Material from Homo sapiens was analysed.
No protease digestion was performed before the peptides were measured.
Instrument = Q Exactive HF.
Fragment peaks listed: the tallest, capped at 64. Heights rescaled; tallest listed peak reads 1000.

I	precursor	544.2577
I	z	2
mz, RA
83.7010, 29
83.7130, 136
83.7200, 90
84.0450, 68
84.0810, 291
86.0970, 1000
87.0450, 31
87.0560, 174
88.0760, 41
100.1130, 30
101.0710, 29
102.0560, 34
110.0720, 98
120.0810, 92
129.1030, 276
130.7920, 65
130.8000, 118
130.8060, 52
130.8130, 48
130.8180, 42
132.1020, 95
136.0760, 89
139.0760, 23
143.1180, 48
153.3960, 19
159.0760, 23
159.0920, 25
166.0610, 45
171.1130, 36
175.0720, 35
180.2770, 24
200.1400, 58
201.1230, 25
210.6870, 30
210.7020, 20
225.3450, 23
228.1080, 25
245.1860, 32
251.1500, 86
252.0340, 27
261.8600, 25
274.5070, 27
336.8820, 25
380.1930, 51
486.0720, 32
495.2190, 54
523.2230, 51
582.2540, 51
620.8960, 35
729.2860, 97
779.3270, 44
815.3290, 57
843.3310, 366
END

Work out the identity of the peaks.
[(132.10, "y1"), (245.19, "y2"), (251.15, "b2"), (380.19, "b3"), (495.22, "b4"), (582.25, "b5"), (729.29, "b6"), (843.33, "b7"), (779.33, "b7-CH4SO"), (84.05, "imm E-H2O"), (86.10, "imm L/I"), (87.06, "imm N"), (102.06, "imm E"), (110.07, "imm H")]

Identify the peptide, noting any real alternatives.
IHEDSM[Oxidation]NLL (high)

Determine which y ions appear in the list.
y1 and y2.

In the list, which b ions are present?
b2, b3, b4, b5, b6 and b7.

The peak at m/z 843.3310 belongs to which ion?
The m/z 843.3310 peak is b7, meaning the first 7 residues (IHEDSMN), charge 1+.